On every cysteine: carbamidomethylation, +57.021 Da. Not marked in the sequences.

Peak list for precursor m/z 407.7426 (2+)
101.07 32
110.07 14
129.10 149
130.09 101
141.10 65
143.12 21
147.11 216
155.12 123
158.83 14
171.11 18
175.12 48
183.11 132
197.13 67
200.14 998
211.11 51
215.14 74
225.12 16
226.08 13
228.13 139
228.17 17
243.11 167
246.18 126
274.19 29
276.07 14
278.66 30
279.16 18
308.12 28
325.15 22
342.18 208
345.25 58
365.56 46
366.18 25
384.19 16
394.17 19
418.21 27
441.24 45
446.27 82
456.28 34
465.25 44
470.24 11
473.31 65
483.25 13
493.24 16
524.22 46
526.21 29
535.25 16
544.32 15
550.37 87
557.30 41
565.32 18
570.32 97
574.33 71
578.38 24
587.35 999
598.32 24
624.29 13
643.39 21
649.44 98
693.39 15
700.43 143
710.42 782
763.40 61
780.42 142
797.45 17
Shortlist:
#1 NINQVVK, very high, 99%
Precursor error: -0.3 ppm | Backbone bonds with an ion: 6 of 6 | Protein's organism: Homo sapiens | Neutral mass: 813.471 Da | Residues whose order the peaks leave open: none
What each peak is: Imm-Q = 101.07; y1-H2O = 129.10; y1-NH3 = 130.09; y1 = 147.11; a2 = 200.14; b2-NH3 = 211.11; b2 = 228.13; y2-H2O = 228.17; internal-NQ = 243.11; y2 = 246.18; b3-NH3 = 325.15; b3 = 342.18; internal-NQVV = 441.24; y4-NH3 = 456.28; b4 = 470.24; y4 = 473.31; y5-NH3 = 570.32; y5 = 587.35; y6 = 700.43

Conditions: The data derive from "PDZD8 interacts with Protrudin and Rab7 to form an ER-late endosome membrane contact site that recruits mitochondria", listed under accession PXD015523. Taxon: Homo sapiens. Experimental condition: strain: HCT116; material: cells; treatment: DSP crosslinking; extract: immunoprecipitation, on-bead tryptic digest. Proteolysis: trypsin. The mass spectrometer was Q Exactive Plus. Fragment peaks have been charge-reduced to 1+ wherever their charge could be determined.